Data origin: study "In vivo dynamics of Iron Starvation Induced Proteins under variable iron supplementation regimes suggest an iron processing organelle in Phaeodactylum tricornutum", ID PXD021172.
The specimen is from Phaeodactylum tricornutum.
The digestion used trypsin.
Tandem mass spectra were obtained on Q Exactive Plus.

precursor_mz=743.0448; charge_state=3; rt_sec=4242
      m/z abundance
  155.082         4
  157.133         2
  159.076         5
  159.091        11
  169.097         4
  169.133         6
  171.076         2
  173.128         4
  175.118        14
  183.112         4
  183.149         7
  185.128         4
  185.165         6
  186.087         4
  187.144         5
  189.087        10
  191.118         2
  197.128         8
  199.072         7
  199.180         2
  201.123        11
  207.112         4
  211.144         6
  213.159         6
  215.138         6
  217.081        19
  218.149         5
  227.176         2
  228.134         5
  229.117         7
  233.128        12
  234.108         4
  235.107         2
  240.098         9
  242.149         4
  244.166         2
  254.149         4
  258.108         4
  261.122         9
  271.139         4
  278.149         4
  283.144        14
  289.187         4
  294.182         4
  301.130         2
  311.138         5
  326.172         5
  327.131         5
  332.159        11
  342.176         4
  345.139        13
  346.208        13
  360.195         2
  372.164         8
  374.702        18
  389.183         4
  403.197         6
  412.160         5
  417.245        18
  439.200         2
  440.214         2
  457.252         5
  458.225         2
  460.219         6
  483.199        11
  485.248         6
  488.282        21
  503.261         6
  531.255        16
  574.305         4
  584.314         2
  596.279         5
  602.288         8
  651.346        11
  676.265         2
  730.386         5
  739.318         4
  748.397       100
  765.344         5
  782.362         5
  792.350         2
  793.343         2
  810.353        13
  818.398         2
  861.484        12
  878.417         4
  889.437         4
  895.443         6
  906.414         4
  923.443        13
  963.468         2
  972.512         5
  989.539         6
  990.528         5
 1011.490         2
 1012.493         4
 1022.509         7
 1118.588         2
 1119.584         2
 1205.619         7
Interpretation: YFQGGWALVSEQLPYAAGAAK
Probability: 99%
Other candidates: nothing close
PTMs: none
Chemical formula: C105H151N25O29
Calculated mass: 2226.1110 Da
Mass error: +0.7 ppm
Share of listed intensity explained: 72%
Bond coverage: 16 of 20
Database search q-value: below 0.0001
Protein: Transketolase-like pyrimidine-binding domain-containing protein (PTTT1_LOCUS10508, A0A8J9SH34)
Location: 141-161
Taxon: Phaeodactylum tricornutum
Residues whose order the peaks leave open: Y1-F2, G4-W6, A20-K21
What each peak is: 218.149 (y2) | 289.187 (y3) | 346.208 (y4) | 417.245 (y5) | 488.282 (y6) | 651.346 (y7) | 326.172 (y7^2) | 748.397 (y8) | 374.702 (y8^2) | 861.484 (y9) | 989.539 (y10) | 1118.588 (y11) | 1205.619 (y12) | 311.138 (b2) | 439.200 (b3) | 739.318 (b6) | 810.353 (b7) | 923.443 (b8) | 1022.509 (b9) | 201.123 (y2-NH3) | 972.512 (y10-NH3) | 792.350 (b7-H2O) | 906.414 (b8-NH3) | 283.144 (a2) | 782.362 (a7) | 895.443 (a8) | 157.133 (internal-AL-CO) | 183.149 (internal-LP-CO) | 185.128 (internal-AL) | 185.165 (internal-LV-CO) | 186.087 (internal-QG) | 189.087 (internal-SE-CO) | 199.072 (internal-SE-H2O) | 207.112 (internal-YA-CO) | 211.144 (internal-LP) | 213.159 (internal-LV) | 217.081 (internal-SE) | 233.128 (internal-PY-CO) | 235.107 (internal-YA) | 240.098 (internal-EQ-H2O) | 242.149 (internal-QL) | 258.108 (internal-EQ) | 261.122 (internal-PY) | 271.139 (internal-AAGA) | 301.130 (internal-GGW) | 327.131 (internal-SEQ-H2O) | 332.159 (internal-PYA) | 345.139 (internal-SEQ) | 372.164 (internal-GGWA) | 403.197 (internal-PYAA) | 458.225 (internal-SEQL) | 460.219 (internal-PYAAG) | 531.255 (internal-PYAAGA) | 159.091 (imm(W)) | 1119.584 (y11 iso1)